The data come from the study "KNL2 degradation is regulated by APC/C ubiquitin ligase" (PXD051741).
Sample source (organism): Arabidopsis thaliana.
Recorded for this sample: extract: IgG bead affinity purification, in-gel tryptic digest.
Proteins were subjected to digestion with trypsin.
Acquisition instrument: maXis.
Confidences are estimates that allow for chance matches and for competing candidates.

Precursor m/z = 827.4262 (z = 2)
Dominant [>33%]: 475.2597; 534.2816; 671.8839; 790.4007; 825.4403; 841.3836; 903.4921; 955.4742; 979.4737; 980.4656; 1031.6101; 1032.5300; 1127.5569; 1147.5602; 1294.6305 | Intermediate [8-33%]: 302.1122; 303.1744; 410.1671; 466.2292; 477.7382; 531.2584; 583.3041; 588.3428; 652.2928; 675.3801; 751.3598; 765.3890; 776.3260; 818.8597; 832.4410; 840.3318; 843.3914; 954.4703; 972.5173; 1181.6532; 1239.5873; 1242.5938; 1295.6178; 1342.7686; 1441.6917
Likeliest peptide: VLFFDELDSIATQR
Confidence: 99%
Also possible: none
Modified residues: none | Formula: C75H116N18O24 | Theoretical neutral mass: 1652.8410 Da | Share of listed intensity explained: 41% | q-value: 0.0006 | Measured neutral mass: 1652.838 Da | Order not fixed by the main ion series: V1-L2, A11-T12, Q13-R14
Peak identities: 303.17 y2, 475.26 y4, 588.34 y5, 675.38 y6, 790.40 y7, 903.49 y8, 1032.53 y9, 1147.56 y10, 1294.63 y11, 1441.69 y12, 751.36 b6, 979.47 b8, 410.17 internal FFD